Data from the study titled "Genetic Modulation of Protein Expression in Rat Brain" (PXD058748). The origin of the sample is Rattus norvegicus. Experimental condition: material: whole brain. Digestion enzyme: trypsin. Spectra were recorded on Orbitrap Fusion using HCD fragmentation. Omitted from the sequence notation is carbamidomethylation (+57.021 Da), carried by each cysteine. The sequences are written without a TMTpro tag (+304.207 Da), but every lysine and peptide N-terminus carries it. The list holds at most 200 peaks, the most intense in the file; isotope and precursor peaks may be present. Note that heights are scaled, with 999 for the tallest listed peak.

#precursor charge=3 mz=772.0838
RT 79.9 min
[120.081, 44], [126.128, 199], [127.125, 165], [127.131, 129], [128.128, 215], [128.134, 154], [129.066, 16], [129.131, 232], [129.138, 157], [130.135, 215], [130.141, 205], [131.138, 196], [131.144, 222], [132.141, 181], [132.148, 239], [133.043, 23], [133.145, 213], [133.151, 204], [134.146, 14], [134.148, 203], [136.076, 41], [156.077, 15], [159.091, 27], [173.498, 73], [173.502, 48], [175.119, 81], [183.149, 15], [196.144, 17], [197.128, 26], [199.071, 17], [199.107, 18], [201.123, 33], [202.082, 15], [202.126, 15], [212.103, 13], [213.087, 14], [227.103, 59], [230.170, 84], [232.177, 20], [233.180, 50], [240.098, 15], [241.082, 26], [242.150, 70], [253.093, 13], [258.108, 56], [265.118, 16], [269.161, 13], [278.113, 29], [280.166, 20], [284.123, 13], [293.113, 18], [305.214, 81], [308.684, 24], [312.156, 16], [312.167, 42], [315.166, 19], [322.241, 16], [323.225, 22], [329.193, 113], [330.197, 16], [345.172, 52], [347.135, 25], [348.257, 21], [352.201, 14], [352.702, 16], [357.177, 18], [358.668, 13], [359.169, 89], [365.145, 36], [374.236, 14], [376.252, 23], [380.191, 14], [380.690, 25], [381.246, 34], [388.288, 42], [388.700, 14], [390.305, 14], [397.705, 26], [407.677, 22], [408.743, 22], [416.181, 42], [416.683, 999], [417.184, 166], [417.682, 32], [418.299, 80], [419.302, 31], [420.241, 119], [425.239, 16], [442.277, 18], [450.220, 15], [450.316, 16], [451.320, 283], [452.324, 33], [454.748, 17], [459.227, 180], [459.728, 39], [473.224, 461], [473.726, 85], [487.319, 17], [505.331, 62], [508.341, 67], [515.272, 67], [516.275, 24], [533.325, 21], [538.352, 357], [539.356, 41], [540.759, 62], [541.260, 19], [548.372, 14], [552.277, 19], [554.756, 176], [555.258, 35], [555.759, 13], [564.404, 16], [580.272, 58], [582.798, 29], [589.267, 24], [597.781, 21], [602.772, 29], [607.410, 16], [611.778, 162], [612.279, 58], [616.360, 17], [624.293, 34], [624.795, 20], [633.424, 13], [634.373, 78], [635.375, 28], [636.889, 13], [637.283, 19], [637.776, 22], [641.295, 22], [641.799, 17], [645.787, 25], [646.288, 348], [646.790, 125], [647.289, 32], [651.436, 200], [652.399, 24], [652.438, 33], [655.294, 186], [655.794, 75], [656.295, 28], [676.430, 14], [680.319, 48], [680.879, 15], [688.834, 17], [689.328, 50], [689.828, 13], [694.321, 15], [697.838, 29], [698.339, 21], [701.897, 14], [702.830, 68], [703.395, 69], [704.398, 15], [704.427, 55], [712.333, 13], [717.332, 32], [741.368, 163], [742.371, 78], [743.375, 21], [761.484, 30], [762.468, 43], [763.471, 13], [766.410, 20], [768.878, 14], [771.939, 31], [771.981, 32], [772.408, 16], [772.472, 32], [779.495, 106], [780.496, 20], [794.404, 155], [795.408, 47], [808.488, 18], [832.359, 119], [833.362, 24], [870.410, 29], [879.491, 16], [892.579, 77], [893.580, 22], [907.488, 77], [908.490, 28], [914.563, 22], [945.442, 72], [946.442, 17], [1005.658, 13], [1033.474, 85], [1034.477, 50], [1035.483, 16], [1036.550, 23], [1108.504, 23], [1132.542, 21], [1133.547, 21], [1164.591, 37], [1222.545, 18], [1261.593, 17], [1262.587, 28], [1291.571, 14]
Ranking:
#1 DCHDIYNSLLQLSK | near certain, 99%
Elemental formula: C89[13C]14H166N22[15N]4O31S | Calculated monoisotopic mass: 2313.2284 Da | Explained intensity: 68% | Bonds covered: 13 of 13 | Neutral mass: 2313.230 Da
Peak identities:
b4²⁺: 416.683
b5²⁺: 473.224
y2: 538.352
b8-H2O²⁺: 646.288
y1: 451.320
reporter ion: 132.148
reporter ion: 129.131
reporter ion: 131.144
reporter ion: 128.128
reporter ion: 130.135
reporter ion: 133.145
reporter ion: 130.141
reporter ion: 133.151
reporter ion: 134.148
y3: 651.436
reporter ion: 126.128
reporter ion: 131.138
b8²⁺: 655.294
reporter ion: 132.141
b6²⁺: 554.756
b4²⁺ iso1: 417.184
reporter ion: 127.125
b7²⁺: 611.778
reporter ion: 129.138
reporter ion: 128.134
reporter ion: 127.131
b8-H2O²⁺ iso1: 646.790
b4: 832.359
b1: 420.241
y4: 779.495
b3²⁺: 359.169
b5²⁺ iso1: 473.726
cleaved tag: 305.214
y5: 892.579
b8²⁺ iso1: 655.794
b5: 945.442
int LQ: 242.150
b9-H2O²⁺: 702.830
b7²⁺ iso1: 612.279
b2: 580.272
y4-NH3: 762.468
y2 iso1: 539.356
imm. Y: 136.076
int YNS: 365.145
b6²⁺ iso1: 555.258
y4-H2O²⁺: 381.246
y1 iso1: 452.324
y3 iso1: 652.438
int SL: 201.123
b4²⁺ iso2: 417.682
b8-H2O²⁺ iso2: 647.289
b3: 717.332
y4-H2O: 761.484
int YN: 278.113
b7-H2O²⁺: 602.772
b8²⁺ iso2: 656.295
int YNS-H2O: 347.135
b4 iso1: 833.362
b6: 1108.504
imm. C(cam): 133.043
y5 iso1: 893.580
b4-H2O²⁺: 407.677
y4 iso1: 780.496
p-NH3³⁺: 766.410
int NSL: 315.166
a2: 552.277
b7: 1222.545
b5 iso1: 946.442
int NS: 202.082
reporter ion: 134.146
b8-H2O: 1291.571
int HD: 253.093
b6²⁺ iso2: 555.759
y4-NH3 iso1: 763.471
y3-H2O: 633.424
y6: 1005.658